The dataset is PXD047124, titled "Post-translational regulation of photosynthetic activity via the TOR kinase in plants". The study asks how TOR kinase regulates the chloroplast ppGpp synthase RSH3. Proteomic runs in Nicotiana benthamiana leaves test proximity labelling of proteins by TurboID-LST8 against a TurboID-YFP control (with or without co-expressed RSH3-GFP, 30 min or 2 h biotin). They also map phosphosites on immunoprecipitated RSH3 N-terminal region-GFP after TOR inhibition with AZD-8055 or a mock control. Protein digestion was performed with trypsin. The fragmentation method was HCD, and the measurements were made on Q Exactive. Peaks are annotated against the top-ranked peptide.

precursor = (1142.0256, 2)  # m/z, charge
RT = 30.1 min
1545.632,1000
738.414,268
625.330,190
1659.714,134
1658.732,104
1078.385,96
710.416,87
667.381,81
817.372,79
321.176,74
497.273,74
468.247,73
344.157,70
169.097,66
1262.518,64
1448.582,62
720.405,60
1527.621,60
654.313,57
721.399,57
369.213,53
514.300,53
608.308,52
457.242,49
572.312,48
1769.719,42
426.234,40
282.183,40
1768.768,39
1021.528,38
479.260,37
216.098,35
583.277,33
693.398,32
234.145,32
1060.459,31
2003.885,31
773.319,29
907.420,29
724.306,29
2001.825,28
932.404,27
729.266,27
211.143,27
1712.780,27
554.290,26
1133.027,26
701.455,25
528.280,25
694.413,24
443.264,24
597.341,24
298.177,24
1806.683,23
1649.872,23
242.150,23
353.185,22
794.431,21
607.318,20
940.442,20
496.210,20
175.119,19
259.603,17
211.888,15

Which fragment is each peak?
y2+ +SK at 234.145 | y3+ +S at 321.176 | y4+ +F at 468.247 | y5+ +D at 583.277 | y6+ +A at 654.313 | y7+ +Y at 817.372 | y8+ +D at 932.404 | y9+ +Q at 1060.459 | y11+ +SD at 1262.518 | y13+ +GE at 1448.582 | y14+ +P at 1545.632 | y14++ at 773.319 | y15+ +L at 1658.732 | b2+ +AP at 169.097 | b3+ +I at 282.183 | b4+ +S at 369.213 | b5+ +Q at 497.273 | b6+ +Q at 625.330 | b7+ +L at 738.414 | b10+ +PGE at 1021.528 | y14-H2O+ at 1527.621 | y16-H2O+ at 1768.768 | b5-H2O+ at 479.260 | b6-H2O+ at 607.318 | b6-NH3+ at 608.308 | b7-H2O+ at 720.405 | a7+ at 710.416 | prec-H2O++ at 1133.027 | int. PI at 211.143 | int. SQ at 216.098 | int. QL at 242.150 | int. PIS at 298.177 | int. SQQ at 344.157 | int. PISQ at 426.234 | int. ISQQ at 457.242 | int. PISQQ at 554.290 | int. PISQQL at 667.381

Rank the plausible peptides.
APISQQLPGESDQDYADFSSK 0.99

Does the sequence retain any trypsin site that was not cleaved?
No site was missed.

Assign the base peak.
m/z 1545.632 is identified as y14+, representing the last 14 residues (PGESDQDYADFSSK), charge 1+.